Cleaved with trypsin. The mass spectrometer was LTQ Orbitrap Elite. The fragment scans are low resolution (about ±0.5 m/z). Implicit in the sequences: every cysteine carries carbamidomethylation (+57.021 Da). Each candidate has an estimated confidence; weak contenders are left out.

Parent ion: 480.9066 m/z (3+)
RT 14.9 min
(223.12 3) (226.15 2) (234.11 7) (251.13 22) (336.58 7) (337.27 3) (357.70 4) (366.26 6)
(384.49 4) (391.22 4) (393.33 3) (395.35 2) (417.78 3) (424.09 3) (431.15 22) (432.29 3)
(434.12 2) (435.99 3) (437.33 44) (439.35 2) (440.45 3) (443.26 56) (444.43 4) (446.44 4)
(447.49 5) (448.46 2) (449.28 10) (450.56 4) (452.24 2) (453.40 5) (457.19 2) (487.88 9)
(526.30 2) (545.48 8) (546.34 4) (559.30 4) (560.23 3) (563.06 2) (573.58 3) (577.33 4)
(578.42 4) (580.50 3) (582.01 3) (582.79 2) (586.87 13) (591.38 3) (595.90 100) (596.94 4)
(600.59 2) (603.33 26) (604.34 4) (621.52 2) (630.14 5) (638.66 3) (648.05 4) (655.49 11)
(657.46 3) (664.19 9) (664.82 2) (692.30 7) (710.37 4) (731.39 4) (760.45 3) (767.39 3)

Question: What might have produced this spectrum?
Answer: LHTDQDKGDGNLK
Est. probability: 0.99

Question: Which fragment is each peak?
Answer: b2 251.13; y4 431.15; y4 M+1 432.29; y12-H2O(3+) 437.33; y12(3+) 443.26; b4-H2O 449.28; y9(2+) 487.88; y10(2+) 545.48; y11-H2O(2+) 586.87; y11(2+) 595.90; y6 603.33; y6 M+1 604.34; y12-H2O(2+) 655.49; y12(2+) 664.19; b6 710.37; y7 731.39